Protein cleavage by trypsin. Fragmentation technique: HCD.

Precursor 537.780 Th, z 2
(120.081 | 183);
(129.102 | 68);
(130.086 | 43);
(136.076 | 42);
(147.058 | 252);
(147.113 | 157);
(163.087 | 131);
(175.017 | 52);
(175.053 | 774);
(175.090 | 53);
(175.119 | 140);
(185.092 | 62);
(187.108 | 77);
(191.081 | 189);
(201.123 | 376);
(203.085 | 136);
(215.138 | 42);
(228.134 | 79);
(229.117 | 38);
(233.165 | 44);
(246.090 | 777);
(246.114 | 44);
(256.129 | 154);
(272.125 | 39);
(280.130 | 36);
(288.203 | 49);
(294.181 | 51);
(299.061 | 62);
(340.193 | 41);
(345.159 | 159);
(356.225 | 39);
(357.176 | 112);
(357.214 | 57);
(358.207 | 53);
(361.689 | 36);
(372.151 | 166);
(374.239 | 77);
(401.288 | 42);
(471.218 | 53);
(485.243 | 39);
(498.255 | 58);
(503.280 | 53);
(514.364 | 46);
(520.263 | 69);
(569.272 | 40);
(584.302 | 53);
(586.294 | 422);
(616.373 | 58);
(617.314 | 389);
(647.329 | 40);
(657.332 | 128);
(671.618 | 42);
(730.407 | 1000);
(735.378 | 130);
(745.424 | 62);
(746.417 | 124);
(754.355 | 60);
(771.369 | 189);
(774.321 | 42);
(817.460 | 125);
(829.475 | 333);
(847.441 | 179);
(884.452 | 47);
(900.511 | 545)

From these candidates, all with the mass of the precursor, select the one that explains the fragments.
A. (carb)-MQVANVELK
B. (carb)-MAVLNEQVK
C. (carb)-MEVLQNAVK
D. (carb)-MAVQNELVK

B, that is, (carb)-MAVLNEQVK. b and y ion matches: 3 for A, 9 for B, 3 for C and 7 for D.

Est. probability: 0.90
Peak labels: y1 147.113, y3 374.239, y4 503.280, y6 730.407, y7 829.475, y8 900.511, b1 175.053, b2 246.090, b3 345.159, y1-18 129.102, y1-17 130.086, y3-18 356.225, y3-17 357.214, a1 147.058, internal LN 228.134, internal LNE 357.176, internal NEQ 372.151, internal NEQV 471.218